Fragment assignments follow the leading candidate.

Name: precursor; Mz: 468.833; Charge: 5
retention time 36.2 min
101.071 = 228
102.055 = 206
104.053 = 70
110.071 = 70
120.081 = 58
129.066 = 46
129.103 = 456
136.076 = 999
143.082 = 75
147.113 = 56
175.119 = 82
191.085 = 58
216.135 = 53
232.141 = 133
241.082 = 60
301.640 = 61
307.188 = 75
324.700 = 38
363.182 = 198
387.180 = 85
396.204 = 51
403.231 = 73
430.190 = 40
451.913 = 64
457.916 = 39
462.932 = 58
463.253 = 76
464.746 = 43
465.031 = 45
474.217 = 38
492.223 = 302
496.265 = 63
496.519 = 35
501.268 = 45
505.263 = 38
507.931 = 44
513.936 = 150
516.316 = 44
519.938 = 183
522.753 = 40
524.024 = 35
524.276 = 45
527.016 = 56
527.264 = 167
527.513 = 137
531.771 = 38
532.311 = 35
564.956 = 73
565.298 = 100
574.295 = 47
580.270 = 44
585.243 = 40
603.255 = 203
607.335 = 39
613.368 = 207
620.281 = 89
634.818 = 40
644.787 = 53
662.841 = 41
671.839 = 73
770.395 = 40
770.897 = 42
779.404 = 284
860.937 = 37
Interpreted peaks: immonium Y (136.076), y4 (492.223), b15 2+ (779.404), immonium Q (101.071), immonium E (102.055), y5-NH3 (603.255), y3 (363.182), b15 3+ (519.938), y2 (232.141), y5 (620.281), y1 (175.119), immonium M (104.053), y5-H2O 2+ (301.640), b2 (216.135), b16 3+ (574.295), b15-NH3 2+ (770.897), b15-H2O 2+ (770.395), b11 2+ (607.335), b13 3+ (457.916), y4-H2O (474.217), b16 2+ (860.937)
Putative IDs:
1) SKGGQTRKEQLGTEGYQEMGR (confidence 90%)
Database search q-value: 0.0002
Precursor neutral mass: 2339.129 Da

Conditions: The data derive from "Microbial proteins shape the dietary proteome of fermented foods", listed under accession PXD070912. Conditions of this sample: material: tempeh; extract: SDS lysate, S-Trap tryptic peptides. Protease for the digest: trypsin. Instrument: Orbitrap Exploris 480, HCD.